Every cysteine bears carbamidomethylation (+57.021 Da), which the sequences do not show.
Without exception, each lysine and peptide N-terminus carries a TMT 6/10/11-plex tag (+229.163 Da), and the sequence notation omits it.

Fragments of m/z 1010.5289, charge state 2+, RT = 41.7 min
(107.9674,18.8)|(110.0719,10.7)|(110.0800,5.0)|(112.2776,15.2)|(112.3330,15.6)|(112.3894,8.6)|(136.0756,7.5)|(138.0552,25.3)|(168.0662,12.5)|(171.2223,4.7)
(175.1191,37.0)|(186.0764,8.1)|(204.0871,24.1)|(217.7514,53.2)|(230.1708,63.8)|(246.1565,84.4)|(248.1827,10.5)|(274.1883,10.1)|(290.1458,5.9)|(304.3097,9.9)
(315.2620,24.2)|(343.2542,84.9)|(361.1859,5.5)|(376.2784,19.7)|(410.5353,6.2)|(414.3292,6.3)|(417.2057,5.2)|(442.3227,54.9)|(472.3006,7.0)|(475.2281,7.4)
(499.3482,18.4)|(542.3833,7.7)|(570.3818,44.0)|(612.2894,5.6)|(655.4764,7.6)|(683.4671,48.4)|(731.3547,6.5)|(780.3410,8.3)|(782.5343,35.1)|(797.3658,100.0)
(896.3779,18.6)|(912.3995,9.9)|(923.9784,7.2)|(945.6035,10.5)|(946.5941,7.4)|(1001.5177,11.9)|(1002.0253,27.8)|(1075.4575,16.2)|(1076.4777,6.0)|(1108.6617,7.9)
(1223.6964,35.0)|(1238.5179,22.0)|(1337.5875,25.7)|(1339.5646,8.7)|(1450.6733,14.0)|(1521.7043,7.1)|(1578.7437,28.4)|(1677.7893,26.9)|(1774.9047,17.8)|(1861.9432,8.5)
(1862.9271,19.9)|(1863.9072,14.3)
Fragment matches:
- y1, 175.1191
- y2, 246.1565
- y3, 361.1859
- y4, 475.2281
- y5, 612.2894
- y7, 797.3658
- y8, 912.3995
- y9, 1075.4575
- y10, 1238.5179
- y11, 1337.5875
- y12, 1450.6733
- y13, 1521.7043
- y14, 1578.7437
- y15, 1677.7893
- b1, 343.2542
- b2, 442.3227
- b3, 499.3482
- b4, 570.3818
- b5, 683.4671
- b6, 782.5343
- b7, 945.6035
- b8, 1108.6617
- b9, 1223.6964
- b14, 1774.9047
- y7-NH3, 780.3410
- a1, 315.2620
- a2, 414.3292
- a4, 542.3833
- a5, 655.4764
- prec-H2O++, 1001.5177
- prec-NH3++, 1002.0253
- imm H, 110.0719
- imm Y, 136.0756
- whole tag, 230.1708
Top hit: LVGAIVYYDGQHNDAR
Chance of being right: 0.99
Elemental formula: C87[13C]4H139N24[15N]O27; Matched intensity: 72%; Cleavages seen: 14 of 15; From protein: Glycerol-3-phosphate dehydrogenase, mitochondrial (Gpd2, P35571); Taxon: Rattus norvegicus; Measured neutral mass: 2019.043 Da; Stretches of unproven order: G10-Q11

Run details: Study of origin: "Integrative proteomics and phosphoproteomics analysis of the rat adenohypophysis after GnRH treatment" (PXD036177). Sample from Rattus norvegicus. Sample details: material: adenohypophysis; multiplexed conditions: negative control and GnRH (gonadorelin) treated. Proteins were digested with trypsin. Instrument = Q Exactive HF; fragmentation = HCD.